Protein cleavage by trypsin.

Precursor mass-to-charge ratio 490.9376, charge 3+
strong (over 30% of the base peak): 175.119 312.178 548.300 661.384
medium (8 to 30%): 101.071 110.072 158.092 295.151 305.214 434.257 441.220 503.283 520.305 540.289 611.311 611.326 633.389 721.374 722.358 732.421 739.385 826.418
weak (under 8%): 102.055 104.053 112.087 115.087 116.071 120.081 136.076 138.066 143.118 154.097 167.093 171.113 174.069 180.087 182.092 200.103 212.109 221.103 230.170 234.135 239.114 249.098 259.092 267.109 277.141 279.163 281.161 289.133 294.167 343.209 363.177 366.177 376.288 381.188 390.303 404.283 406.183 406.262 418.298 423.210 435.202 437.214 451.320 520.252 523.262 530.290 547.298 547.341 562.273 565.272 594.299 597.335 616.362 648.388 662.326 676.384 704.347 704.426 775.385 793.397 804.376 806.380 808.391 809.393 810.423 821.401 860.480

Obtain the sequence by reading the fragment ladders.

Neutral precursor mass: 1469.791 Da, from m/z 490.9376 at charge 3+.

y series, C-terminal residue first, counted from water plus a proton (19.018):
y1 175.119: +156.101 = R
y2 312.178: +137.059 = H
y3 441.220: +129.042 = E
y4 540.289: +99.069 = V
y5 611.326: +71.037 = A
y6 739.385: +128.059 = Q
y7 810.423: +71.038 = A
How far from the last y ion to MH+? 660.38 = an unread stretch

We read the b series from the N-terminus, starting from a proton (1.007):
b1 434.257: +433.250 = E with the terminal +304.21
b2 548.300: +114.043 = N
b3 661.384: +113.084 = L/I
b4 732.421: +71.037 = A
b5 860.480: +128.059 = Q

So the match is [TMTpro]-ENLAQAVEHR, and its mass works out to 1469.791 Da. The mass differences alone cannot distinguish L from I.

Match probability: 99%
Ion assignments:
ion	m/z
Imm-Q	101.071
Imm-E	102.055
Imm-H	110.072
Imm-R-17	112.087
AV-28 internal	143.118
y1-17	158.092
AV internal	171.113
y1	175.119
AQ internal	200.103
y3-18^2+	212.109
EH-28 internal	239.114
EH-18 internal	249.098
EH internal	267.109
y2-18	294.167
y2-17	295.151
intact tag	305.214
y2	312.178
VEH internal	366.177
a1	406.262
y3-18	423.210
b1	434.257
AVEH internal	437.214
y3	441.220
a2	520.305
y4-17	523.262
b2-18	530.290
y4	540.289
b2	548.300
y5-17	594.299
y5	611.326
a3	633.389
b3	661.384
a4	704.426
y6-18	721.374
y6-17	722.358
b4	732.421
y6	739.385
y7-17	793.397
y7	810.423
b5	860.480